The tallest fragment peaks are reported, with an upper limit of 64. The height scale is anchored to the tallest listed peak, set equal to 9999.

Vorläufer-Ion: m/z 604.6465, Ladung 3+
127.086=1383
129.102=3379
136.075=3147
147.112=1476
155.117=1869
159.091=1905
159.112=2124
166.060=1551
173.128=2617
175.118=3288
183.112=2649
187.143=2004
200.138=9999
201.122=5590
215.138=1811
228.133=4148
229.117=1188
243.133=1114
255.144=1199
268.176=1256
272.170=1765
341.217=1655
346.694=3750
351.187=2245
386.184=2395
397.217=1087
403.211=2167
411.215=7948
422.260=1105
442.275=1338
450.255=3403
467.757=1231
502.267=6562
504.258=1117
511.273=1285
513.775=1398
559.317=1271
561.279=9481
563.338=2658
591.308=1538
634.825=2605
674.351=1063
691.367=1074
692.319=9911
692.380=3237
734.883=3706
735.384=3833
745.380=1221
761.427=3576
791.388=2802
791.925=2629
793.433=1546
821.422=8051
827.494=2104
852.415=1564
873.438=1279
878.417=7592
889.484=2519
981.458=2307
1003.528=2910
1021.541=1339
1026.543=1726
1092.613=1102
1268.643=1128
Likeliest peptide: RGHVIEEISVMGTPMR (98%)
Elemental formula: C76H130N24O23S2
Precursor error: -0.3 ppm
Matched intensity: 56%
Bonds covered: 12 of 15
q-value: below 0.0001
Neutral mass: 1810.918 Da
Residues whose order the peaks leave open: R1-H3, P14-M15
Peak identities:
y6 692.319
y5 561.279
b7 821.422
b7 2+ 411.215
y8 878.417
b9-H2O 2+ 502.267
internal IS 201.122
b6 2+ 346.694
b4 450.255
y1 175.118
b6 692.380
b9-H2O 1003.528
y7 791.388
b5 563.338
internal IS-H2O 183.112
internal IS-CO 173.128
y3-NH3 386.184
b3 351.187
y3 403.211
internal IE-CO 215.138
a7 793.433
b9 1021.541
b9 2+ 511.273
b8 2+ 467.757
b14-NH3 2+ 745.380
y4 504.258
internal IE 243.133
a4 422.260

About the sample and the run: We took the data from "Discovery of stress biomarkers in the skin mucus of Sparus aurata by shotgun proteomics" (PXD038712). Taxon: Sparus aurata. Experimental condition: material: skin mucus; treatment: hypoxia. Peptides were generated by digestion with trypsin. The peptides were measured on Q Exactive.